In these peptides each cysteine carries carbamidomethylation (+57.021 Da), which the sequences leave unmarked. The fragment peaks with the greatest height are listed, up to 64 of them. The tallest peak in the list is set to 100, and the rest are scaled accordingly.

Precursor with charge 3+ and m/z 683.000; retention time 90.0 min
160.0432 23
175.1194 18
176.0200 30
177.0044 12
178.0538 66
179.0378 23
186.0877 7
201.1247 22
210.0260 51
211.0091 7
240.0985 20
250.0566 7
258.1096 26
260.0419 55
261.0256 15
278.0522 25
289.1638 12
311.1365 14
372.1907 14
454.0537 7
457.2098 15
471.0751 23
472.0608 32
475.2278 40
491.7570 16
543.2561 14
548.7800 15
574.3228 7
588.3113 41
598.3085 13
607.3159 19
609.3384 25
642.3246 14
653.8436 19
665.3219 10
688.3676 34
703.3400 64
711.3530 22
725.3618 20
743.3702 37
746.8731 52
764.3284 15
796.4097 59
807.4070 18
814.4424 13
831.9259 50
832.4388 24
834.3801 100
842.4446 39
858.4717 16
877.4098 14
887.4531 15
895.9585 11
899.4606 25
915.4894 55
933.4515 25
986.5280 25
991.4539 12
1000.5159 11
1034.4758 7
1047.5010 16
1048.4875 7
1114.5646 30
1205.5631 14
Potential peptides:
1) VGRDDVTVGTNVMDLGENR	firm
Modified residues: none; Formula: C82H139N27O32S; Monoisotopic mass: 2045.9800 Da; Cleavages seen: 13 of 18; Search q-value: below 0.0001; Observed mass: 2045.978 Da; Residues the ladder does not order: V1-D5, G16-E17
Annotation: 175.12 y1+, 289.16 y2+, 372.19 b7++, 457.21 y4-H2O+, 475.23 y4+, 491.76 b10-H2O++, 543.26 b5+, 548.78 b11-H2O++, 588.31 y5+, 598.31 b12-H2O++, 607.32 b12++, 642.32 b6+, 703.34 y6+, 725.36 b7-H2O+, 743.37 b7+, 814.44 a8+, 834.38 y7+, 842.44 b8+, 899.46 b9+, 933.45 y8+, 1000.52 b10+, 1047.50 y9+, 1114.56 b11+, 1205.56 y11+

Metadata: The proteins were cleaved with trypsin. Tandem mass spectra were obtained on Q Exactive.